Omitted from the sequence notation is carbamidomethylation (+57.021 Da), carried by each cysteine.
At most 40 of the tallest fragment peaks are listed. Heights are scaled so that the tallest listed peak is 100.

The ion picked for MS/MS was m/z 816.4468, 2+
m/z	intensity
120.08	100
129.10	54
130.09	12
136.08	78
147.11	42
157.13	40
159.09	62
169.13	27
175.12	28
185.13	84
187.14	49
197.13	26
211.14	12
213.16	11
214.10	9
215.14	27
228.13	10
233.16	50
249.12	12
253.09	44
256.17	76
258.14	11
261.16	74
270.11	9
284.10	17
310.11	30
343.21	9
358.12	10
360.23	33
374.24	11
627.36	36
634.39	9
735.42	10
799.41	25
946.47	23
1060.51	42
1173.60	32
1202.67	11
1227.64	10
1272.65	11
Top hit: FLVVLNFGDVGQPAR, 99%
Mods: none
Elemental formula: C76H118N20O20
Monoisotopic mass: 1630.8831 Da
Mass error: -2.5 ppm
Explained intensity: 37%
Backbone bonds with an ion: 9 of 14
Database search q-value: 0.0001
Source protein: Glycosyl hydrolase family 13 catalytic domain-containing protein (SLC3A2, A0ABI8A966)
Protein positions: 466-480
Species: Felis catus
Measured neutral mass: 1630.879 Da
Residues whose order the peaks leave open: F1-L2, G8-D9, V10-Q12, P13-A14
Explained peaks:
F immonium: 120.08
y1: 175.12
a2: 233.16
b2: 261.16
y3: 343.21
b3: 360.23
y6: 627.36
y8: 799.41
y9: 946.47
y10: 1060.51
y11: 1173.60
y12: 1272.65

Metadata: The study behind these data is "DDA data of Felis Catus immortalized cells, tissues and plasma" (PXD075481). Species of origin: Felis catus. Sample details: material: brain tissue; health: healthy. The peptides result from digestion with trypsin. The instrument in this experiment was Q Exactive HF; ions were fragmented by HCD.